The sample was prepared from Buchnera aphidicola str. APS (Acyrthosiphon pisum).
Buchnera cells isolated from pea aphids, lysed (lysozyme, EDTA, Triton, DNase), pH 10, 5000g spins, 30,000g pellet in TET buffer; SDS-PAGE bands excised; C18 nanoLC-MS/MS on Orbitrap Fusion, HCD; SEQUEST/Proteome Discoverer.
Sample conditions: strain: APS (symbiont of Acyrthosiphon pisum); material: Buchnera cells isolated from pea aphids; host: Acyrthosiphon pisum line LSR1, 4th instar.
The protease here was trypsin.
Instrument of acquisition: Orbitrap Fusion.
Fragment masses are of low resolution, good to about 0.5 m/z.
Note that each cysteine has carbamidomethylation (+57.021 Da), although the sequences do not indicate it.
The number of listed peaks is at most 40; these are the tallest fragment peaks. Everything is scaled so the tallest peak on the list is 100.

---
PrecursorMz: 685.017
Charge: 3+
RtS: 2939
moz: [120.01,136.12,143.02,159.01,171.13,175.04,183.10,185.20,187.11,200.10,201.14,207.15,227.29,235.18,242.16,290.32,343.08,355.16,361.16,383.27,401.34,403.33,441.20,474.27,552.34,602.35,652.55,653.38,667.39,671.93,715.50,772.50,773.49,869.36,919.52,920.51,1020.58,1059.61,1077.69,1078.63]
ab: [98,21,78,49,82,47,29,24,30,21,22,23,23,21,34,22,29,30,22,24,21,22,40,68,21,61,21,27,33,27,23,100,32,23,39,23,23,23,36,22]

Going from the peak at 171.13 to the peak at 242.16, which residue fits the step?
Taking the difference yields 71.03, in agreement with alanine (A), residue mass 71.04.

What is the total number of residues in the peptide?
20 residues long.

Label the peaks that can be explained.
y1 +R = 175.04, y2 +D = 290.32, y3 +I = 403.33, y4 +A = 474.27, y5 +Q = 602.35, y6 +L = 715.50, y7 +G = 772.50, y8 +F = 919.52, y9 +T = 1020.58, y10 +G = 1077.69, b2 +GL = 171.13, b3 +A = 242.16, y10-H2O = 1059.61, a2 = 143.02, imm. F = 120.01, y7 iso1 = 773.49, y8 iso1 = 920.51, y10 iso1 = 1078.63

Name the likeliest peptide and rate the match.
GLASGTDINFGTFGLQAIDR
Estimated confidence: firm

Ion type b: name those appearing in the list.
b2 and b3.